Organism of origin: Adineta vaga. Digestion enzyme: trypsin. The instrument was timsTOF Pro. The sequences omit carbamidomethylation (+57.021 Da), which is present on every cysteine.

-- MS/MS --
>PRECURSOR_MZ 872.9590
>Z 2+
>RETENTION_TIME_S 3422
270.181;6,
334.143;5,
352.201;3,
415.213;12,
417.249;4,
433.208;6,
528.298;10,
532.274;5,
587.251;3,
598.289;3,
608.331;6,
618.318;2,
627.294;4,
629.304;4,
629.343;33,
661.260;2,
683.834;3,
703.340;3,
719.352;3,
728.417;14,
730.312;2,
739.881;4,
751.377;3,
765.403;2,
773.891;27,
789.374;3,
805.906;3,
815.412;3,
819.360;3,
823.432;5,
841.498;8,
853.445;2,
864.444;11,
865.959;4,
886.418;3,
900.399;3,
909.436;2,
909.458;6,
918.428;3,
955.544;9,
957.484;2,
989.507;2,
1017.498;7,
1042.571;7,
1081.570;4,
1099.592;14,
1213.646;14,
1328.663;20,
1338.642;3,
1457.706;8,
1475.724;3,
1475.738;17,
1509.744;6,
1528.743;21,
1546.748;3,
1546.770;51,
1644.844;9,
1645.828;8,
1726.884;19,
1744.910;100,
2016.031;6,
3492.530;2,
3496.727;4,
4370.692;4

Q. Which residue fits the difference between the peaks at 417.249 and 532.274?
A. It works out to 115.025, which fits aspartate (D) (residue mass 115.027).

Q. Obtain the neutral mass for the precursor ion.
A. 1743.903 Da; that is (m/z − 1.00728) times 2.

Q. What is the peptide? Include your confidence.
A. VVAFDNGSNLVTLHMK, near certain, 99%

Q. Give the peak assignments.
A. 415.213 is y_3; 528.298 is y_4; 629.343 is y_5; 728.417 is y_6; 841.498 is y_7; 955.544 is y_8; 1042.571 is y_9; 1099.592 is y_10; 1213.646 is y_11; 1328.663 is y_12; 1475.738 is y_13; 1546.770 is y_14; 773.891 is y_14^2; 1645.828 is y_15; 823.432 is y_15^2; 270.181 is b_3; 417.249 is b_4; 532.274 is b_5; 703.340 is b_7; 1017.498 is b_10; 1081.570 is y_10-18; 1457.706 is y_13-18; 1528.743 is y_14-18; 629.304 is b_6-17; 886.418 is b_9-18; 989.507 is a_10; 864.444 is precursor-17^2; 1744.910 is precursor; 334.143 is internal-AFD; 352.201 is internal-TLH; 433.208 is internal-VAFD

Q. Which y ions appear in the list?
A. y3, y4, y5, y6, y7, y8, y9, y10, y11, y12, y13, y14 and y15.

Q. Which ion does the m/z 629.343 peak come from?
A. The peak at m/z 629.343 is y_5: the last 5 residues (TLHMK), charge 1+.